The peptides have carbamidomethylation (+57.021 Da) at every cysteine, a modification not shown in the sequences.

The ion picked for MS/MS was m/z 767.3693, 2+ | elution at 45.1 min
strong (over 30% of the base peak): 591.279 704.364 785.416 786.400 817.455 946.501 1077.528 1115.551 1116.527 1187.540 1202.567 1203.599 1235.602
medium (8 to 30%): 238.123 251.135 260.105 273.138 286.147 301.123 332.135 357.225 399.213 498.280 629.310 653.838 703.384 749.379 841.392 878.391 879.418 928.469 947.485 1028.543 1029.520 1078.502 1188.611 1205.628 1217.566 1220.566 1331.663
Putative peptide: AGAEQMELLNTNSR, 0.90
Modified residues: none | Molecular formula: C61H104N20O24S | Calculated mass: 1532.7253 Da | Mass error: -0.8 ppm | Share of listed intensity explained: 27% | Bond coverage: 5 of 13 | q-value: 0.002 | Precursor neutral mass: 1532.724 Da
Peak annotations:
- 591.279: y5+
- 704.364: y6+
- 817.455: y7+
- 946.501: y8+
- 1077.528: y9+
- 928.469: y8-H2O+

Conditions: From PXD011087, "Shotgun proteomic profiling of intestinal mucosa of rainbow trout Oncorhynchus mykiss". The sample material stems from Oncorhynchus mykiss. Digestion protease: trypsin. Which instrument? TripleTOF 5600.